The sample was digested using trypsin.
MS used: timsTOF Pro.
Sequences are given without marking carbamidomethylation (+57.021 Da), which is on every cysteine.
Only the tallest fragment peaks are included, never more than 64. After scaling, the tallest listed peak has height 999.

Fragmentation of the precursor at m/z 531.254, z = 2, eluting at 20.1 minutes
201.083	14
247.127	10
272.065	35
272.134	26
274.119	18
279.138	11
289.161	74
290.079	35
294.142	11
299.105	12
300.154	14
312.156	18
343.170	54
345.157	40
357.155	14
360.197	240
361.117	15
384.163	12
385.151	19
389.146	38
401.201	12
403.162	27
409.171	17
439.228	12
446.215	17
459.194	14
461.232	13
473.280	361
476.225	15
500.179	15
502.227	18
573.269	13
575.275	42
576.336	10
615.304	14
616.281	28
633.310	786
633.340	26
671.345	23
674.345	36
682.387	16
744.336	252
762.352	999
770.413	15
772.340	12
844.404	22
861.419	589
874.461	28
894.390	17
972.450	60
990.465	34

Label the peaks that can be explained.
201.08 [b2+], 272.13 [y3-NH3+], 274.12 [int(CL)], 289.16 [y3+], 290.08 [int(EC)], 300.15 [b3+], 343.17 [y4-NH3+], 345.16 [int(CLA)], 360.20 [y4+], 385.15 [int(ECL-H2O)], 389.15 [int(VEC)], 403.16 [int(ECL)], 473.28 [y5+], 502.23 [int(VECL)], 616.28 [y6-NH3+], 633.31 [y6+], 744.34 [y7-H2O+], 762.35 [y7+], 861.42 [y8+], 972.45 [y9-H2O+], 990.47 [y9+]

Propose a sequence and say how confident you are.
* AEVECLAGGR (confidence 99%)